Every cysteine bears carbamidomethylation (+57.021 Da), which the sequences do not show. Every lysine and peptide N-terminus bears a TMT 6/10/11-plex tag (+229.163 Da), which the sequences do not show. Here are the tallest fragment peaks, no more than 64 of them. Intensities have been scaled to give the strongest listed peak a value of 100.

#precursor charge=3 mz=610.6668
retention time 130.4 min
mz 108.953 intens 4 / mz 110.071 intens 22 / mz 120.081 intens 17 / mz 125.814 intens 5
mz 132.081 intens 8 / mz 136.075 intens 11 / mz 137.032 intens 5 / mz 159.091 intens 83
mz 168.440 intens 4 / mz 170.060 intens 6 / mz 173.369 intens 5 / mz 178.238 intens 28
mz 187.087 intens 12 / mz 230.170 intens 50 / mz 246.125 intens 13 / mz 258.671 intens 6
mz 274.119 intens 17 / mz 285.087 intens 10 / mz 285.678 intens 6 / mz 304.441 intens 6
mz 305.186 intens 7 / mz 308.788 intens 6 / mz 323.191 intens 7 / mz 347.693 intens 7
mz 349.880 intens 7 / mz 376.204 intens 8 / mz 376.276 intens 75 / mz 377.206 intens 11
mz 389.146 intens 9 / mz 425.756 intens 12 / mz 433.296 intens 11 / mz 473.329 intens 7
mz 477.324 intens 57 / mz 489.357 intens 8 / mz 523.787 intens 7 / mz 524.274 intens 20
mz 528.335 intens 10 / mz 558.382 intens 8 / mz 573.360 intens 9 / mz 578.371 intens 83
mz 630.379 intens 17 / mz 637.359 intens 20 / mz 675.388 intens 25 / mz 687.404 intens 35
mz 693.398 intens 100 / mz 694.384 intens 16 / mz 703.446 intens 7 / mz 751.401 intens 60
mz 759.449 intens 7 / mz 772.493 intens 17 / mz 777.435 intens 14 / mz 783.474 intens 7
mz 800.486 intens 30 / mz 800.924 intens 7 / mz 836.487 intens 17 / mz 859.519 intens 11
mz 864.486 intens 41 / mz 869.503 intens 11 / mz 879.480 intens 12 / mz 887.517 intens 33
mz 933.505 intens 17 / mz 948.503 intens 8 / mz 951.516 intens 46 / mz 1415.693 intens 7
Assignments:
- y1 +K, 376.276
- y2 +T, 477.324
- y3 +T, 578.371
- y4 +D, 693.398
- y5 +W, 879.480
- b1 +M(+15.99), 377.206
- b2 +F, 524.274
- b3 +I, 637.359
- b4 +G, 694.384
- b5 +G, 751.401
- b6 +L, 864.486
- b7 +S, 951.516
- y4-H2O, 675.388
- y6-H2O, 948.503
- b3-CH4SO, 573.360
- b4-CH4SO, 630.379
- b5-CH4SO, 687.404
- b6-CH4SO, 800.486
- b7-CH4SO, 887.517
- b7-H2O, 933.505
- a6, 836.487
- int. SW-CO, 246.125
- int. SW, 274.119
- int. SWD, 389.146
- immonium F, 120.081
- immonium W, 159.091
- whole tag, 230.170
Candidate peptides:
- M(+15.99)FIGGLSWDTTK, 99%
Mods: oxidation on M1 | Monoisotopic mass: 1828.9799 Da | Precursor mass error: -0.7 ppm | Bond coverage: 11 of 11 | Protein match: RRM domain-containing protein (HNRNPD, A0ABI7Z1L1) | Position in protein: 300-311 | Protein's organism: Felis catus | Stretches of unproven order: none

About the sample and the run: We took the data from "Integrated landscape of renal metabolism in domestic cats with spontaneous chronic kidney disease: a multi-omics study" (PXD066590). This sample is of Felis catus origin. Experimental condition: material: kidney medulla. Peptides were produced with trypsin as the protease. MS/MS acquired on Orbitrap Fusion Lumos.